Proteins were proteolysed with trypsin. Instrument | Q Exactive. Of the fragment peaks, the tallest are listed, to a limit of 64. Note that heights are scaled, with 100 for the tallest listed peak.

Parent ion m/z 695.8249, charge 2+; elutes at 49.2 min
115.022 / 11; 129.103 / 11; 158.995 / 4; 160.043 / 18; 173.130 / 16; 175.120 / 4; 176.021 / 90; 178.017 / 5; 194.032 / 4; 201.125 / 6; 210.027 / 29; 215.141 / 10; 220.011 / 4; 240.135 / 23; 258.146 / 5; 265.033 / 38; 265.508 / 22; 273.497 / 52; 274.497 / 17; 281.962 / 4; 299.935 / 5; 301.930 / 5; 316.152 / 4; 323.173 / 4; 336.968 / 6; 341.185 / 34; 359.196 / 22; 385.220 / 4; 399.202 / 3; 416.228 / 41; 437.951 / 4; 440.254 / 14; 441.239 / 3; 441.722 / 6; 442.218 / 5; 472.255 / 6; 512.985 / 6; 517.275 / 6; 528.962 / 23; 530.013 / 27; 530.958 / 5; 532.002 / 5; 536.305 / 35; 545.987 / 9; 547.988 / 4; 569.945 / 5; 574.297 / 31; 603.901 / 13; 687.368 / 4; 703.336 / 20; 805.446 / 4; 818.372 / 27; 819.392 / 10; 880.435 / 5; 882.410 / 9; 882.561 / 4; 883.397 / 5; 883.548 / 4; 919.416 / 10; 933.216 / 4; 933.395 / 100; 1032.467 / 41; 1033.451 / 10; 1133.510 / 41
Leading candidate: GSITVDDEGTPSGR
Reliability: firm, 99%
PTMs: none
Mass error: -1.4 ppm
Matched intensity: 45%
Observed mass: 1389.635 Da
Order taken from the database: G1-I3, P11-G13
Assigned peaks: 173.130 int(SI-CO), 175.120 y1, 201.125 int(SI), 215.141 int(IT), 240.135 b3-H2O, 258.146 b3, 316.152 int(TVD), 341.185 b4-H2O, 359.196 b4, 399.202 y4-NH3, 416.228 y4, 440.254 b5-H2O, 517.275 y5, 574.297 y6, 703.336 y7, 818.372 y8, 933.395 y9, 1032.467 y10, 1133.510 y11